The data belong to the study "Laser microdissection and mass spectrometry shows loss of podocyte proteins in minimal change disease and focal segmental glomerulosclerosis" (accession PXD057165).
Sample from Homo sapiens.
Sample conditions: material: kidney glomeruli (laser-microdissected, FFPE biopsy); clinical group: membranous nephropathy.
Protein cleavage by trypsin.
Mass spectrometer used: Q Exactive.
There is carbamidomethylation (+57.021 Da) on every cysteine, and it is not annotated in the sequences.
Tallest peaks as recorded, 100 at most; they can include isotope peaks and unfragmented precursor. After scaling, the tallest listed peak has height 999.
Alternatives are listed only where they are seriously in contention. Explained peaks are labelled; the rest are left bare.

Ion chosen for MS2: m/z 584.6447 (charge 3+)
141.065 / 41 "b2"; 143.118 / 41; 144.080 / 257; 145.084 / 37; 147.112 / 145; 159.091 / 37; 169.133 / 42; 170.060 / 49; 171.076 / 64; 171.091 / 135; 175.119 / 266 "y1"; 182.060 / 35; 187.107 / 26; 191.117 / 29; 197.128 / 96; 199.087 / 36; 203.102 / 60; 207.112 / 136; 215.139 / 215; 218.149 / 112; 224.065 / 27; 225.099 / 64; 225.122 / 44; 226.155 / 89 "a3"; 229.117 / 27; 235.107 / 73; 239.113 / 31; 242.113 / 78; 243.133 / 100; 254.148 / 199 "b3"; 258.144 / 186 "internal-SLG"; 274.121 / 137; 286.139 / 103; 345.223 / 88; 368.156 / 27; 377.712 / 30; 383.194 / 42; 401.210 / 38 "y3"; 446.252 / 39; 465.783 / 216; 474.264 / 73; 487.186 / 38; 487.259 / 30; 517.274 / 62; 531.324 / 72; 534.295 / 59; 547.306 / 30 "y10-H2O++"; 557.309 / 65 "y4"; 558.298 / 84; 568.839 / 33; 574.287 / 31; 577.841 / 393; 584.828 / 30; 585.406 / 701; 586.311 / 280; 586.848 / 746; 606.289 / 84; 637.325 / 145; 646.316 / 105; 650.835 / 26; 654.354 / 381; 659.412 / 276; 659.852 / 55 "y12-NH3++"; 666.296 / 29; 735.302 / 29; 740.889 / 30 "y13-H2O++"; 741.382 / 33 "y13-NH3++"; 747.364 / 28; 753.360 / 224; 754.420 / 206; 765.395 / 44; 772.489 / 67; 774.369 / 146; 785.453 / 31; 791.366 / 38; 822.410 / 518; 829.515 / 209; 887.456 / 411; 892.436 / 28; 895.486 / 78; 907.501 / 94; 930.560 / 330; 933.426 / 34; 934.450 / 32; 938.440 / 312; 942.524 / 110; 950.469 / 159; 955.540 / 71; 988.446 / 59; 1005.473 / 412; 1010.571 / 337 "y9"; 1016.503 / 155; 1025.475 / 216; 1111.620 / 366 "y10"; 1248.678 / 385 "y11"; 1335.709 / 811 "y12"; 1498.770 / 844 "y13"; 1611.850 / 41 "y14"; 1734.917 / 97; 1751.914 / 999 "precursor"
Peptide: [+26.0157]-GGIYSHTPVSLGRPER (prob. 80%)
Observed mass: 1750.912 Da